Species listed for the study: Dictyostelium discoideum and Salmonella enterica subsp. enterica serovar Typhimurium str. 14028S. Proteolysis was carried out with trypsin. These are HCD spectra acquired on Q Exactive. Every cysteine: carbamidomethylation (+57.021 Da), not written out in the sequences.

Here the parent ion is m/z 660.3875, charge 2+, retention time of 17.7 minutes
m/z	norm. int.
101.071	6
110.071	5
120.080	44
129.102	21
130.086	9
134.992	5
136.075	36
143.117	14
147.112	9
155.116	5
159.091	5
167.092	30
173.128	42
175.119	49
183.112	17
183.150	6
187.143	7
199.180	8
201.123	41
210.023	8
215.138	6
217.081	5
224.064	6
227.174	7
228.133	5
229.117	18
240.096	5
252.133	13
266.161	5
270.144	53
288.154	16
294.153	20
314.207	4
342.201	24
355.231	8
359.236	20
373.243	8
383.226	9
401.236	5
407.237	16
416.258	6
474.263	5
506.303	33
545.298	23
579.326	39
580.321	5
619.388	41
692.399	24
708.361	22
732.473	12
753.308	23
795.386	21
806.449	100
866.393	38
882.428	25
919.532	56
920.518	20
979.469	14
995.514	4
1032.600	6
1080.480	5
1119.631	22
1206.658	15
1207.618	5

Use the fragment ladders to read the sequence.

The 2+ precursor ion, m/z 660.3875, has neutral mass 1318.760 Da.

y ladder, starting at 19.018 for water plus a proton, read from the C-terminus:
y1 175.119: +156.101 = R
y3 416.258: +241.139 = a gap (could be L/I + Q, in either order)
y4 579.326: +163.068 = Y
y5 692.399: +113.073 = L/I
y6 806.449: +114.050 = N
y7 919.532: +113.083 = L/I
y8 1032.600: +113.068 = L/I
y9 1119.631: +87.031 = S
y10 1206.658: +87.027 = S
Last y -> MH+ (whole peptide): 113.11 = L/I

b ladder as read from the N-terminus, with a proton (1.007) as the base:
b2 201.123: +200.116 = a gap (could be L/I + S, or T + V, in either order)
b3 288.154: +87.031 = S
b4 401.236: +113.082 = L/I

What the steps support is LSSLLNLY<241.139>R; they leave the rest open. Any L could be I.

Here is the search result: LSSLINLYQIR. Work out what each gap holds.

- QI: calculated 241.143, observed 241.139
Total: 1318.761 Da calculated, 1318.760 Da from the precursor.

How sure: 99%
Assignments:
immonium Q 101.071
immonium Y 136.075
a2+ 173.128
y1+ 175.119
b2-H2O+ 183.112
internal-LI-CO 199.180
b2+ 201.123
internal-LI 227.174
internal-IN 228.133
b3-H2O+ 270.144
b3+ 288.154
internal-SLI 314.207
a4+ 373.243
b4-H2O+ 383.226
b4+ 401.236
y3+ 416.258
y4+ 579.326
y5+ 692.399
y6+ 806.449
y7+ 919.532
y8+ 1032.600
y9+ 1119.631
y10+ 1206.658